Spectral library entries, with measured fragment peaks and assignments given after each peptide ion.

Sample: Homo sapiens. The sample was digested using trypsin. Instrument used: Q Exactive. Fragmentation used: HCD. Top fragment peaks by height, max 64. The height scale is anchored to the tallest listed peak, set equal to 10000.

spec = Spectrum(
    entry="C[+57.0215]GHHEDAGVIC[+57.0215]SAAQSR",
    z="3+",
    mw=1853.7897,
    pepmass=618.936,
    moz=np.array([129.101, 130.085, 133.042, 136.075, 147.112, 159.076, 175.118, 197.127, 199.107, 210.025, 212.021, 216.096, 217.080, 223.107, 227.101, 240.133, 244.165, 248.069, 251.102, 258.090, 258.144, 328.095, 331.631, 341.217, 348.677, 369.128, 432.657, 438.270, 449.188, 461.244, 461.729, 464.184, 468.192, 482.190, 492.177, 532.286, 538.203, 539.125, 555.216, 564.223, 613.245, 626.305, 695.350, 713.364, 728.303, 731.333, 736.234, 779.345, 781.346, 797.215, 806.375, 825.404, 864.301, 892.445, 893.435, 921.438, 935.378, 963.368, 987.478, 1008.422, 1025.458, 1026.463, 1077.451, 1153.415]),
    ab=np.array([2311, 744, 1428, 1693, 1044, 762, 1448, 596, 1499, 4590, 1483, 706, 653, 3337, 2329, 689, 2045, 564, 832, 892, 1030, 1552, 609, 1405, 664, 640, 3257, 6924, 711, 1813, 2590, 757, 1449, 1130, 989, 2502, 662, 1029, 623, 836, 930, 985, 4084, 1294, 770, 737, 665, 10000, 1534, 646, 917, 765, 5825, 2710, 1835, 744, 1357, 5117, 1058, 873, 977, 1510, 1017, 742]),
    ann=["", "", "a1+", "", "", "", "y1+", "", "", "", "", "", "", "", "", "", "", "", "", "", "", "", "", "int. AGVI", "", "", "b8++", "", "", "y4+", "", "a4+", "", "b9++", "b4+", "y5+", "", "", "", "", "", "", "", "", "", "", "b6+", "y7+", "", "", "", "", "b8+", "y8+", "", "", "a9+", "b9+", "", "", "", "", "", ""]
)
Conf.: 0.99